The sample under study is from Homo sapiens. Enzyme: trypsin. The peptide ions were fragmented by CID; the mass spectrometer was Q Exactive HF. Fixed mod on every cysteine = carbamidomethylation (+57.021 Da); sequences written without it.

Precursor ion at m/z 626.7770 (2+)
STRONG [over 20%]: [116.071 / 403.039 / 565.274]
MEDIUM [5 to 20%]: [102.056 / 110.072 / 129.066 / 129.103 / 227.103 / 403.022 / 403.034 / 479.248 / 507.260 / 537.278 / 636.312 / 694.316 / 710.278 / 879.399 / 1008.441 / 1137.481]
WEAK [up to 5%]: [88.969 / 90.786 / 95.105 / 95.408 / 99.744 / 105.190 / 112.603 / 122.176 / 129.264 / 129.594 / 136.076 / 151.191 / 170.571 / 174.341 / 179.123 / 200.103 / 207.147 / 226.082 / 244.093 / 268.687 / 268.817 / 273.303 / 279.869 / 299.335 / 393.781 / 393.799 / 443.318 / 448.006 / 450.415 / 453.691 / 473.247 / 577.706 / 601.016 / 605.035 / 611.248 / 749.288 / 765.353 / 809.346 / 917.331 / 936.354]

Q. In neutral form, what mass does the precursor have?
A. 1251.539 Da, calculated as (m/z − 1.00728) × 2.

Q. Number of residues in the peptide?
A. Residue count: 12.

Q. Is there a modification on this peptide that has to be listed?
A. The answer is no.

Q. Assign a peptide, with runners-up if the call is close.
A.
  AGADIHAENEEP (0.99)

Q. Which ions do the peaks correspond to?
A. 102.056 -> E immonium; 110.072 -> H immonium; 116.071 -> y1; 129.066 -> b2; 200.103 -> b3; 226.082 -> internal-EN-H2O; 227.103 -> y2-H2O; 244.093 -> internal-EN; 537.278 -> a6; 565.274 -> b6; 636.312 -> b7; 765.353 -> b8; 879.399 -> b9; 1008.441 -> b10; 1137.481 -> b11

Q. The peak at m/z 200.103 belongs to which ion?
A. The ion observed at m/z 200.103 is b3. It represents the first 3 residues (AGA), charge 1+.